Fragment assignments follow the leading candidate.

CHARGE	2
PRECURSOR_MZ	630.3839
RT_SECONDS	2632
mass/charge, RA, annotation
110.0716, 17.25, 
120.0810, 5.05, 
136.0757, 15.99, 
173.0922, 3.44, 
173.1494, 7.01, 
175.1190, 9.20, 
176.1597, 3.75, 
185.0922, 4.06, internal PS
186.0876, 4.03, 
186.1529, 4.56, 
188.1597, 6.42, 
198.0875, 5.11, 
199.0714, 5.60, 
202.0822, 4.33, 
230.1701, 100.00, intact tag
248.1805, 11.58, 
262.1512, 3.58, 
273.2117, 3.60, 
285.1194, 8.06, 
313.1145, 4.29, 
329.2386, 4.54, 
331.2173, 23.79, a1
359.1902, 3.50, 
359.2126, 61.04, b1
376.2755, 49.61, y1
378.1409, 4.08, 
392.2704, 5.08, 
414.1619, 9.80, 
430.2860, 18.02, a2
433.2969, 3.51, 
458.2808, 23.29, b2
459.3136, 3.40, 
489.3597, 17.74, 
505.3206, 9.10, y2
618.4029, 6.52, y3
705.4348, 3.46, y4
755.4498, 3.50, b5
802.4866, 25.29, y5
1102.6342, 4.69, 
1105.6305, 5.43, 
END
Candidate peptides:
* (tmt)-EVPSIEK(tmt) (near certain)
PTMs: a TMT 6/10/11-plex tag on the N-terminus and a TMT 6/10/11-plex tag on K7 | Error: -0.5 ppm | Cleavages seen: 6 of 6 | From protein: Clathrin light chain (KIW84_015471, A0A9D5H0Z2) | Organism: Pisum sativum | Measured neutral mass: 1258.753 Da | Residues the ladder does not order: none

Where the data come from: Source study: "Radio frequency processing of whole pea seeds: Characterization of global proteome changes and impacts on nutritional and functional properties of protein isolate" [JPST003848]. Sample source (organism): Lathyrus oleraceus subsp. oleraceus. Experimental condition: material: seed protein isolate. Enzymatic digestion was performed using trypsin. The mass spectrometer used was Q Exactive, with HCD as the fragmentation method.